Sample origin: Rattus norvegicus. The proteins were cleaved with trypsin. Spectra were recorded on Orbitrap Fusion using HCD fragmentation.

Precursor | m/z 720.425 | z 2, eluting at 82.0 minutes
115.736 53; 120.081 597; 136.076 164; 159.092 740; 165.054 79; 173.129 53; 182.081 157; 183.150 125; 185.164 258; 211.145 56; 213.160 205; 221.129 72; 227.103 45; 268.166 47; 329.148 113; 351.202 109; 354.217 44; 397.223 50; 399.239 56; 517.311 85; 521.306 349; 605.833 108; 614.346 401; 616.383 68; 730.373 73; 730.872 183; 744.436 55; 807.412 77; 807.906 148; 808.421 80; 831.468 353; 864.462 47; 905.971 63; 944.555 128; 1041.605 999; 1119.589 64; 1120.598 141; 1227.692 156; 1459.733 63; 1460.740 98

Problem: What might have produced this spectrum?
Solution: VIWPISQVALSAR
Match confidence: confident

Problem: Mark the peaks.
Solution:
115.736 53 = ?; 120.081 597 = ?; 136.076 164 = ?; 159.092 740 = W immonium; 165.054 79 = ?; 173.129 53 = ?; 182.081 157 = ?; 183.150 125 = int(PI-CO); 185.164 258 = a2; 211.145 56 = int(PI); 213.160 205 = b2; 221.129 72 = ?; 227.103 45 = ?; 268.166 47 = ?; 329.148 113 = ?; 351.202 109 = ?; 354.217 44 = ?; 397.223 50 = int(IWP); 399.239 56 = b3; 517.311 85 = y5; 521.306 349 = y10(2+); 605.833 108 = y11-NH3(2+); 614.346 401 = y11(2+); 616.383 68 = y6; 730.373 73 = ?; 730.872 183 = ?; 744.436 55 = y7; 807.412 77 = ?; 807.906 148 = ?; 808.421 80 = ?; 831.468 353 = y8; 864.462 47 = ?; 905.971 63 = ?; 944.555 128 = y9; 1041.605 999 = y10; 1119.589 64 = ?; 1120.598 141 = ?; 1227.692 156 = y11; 1459.733 63 = ?; 1460.740 98 = ?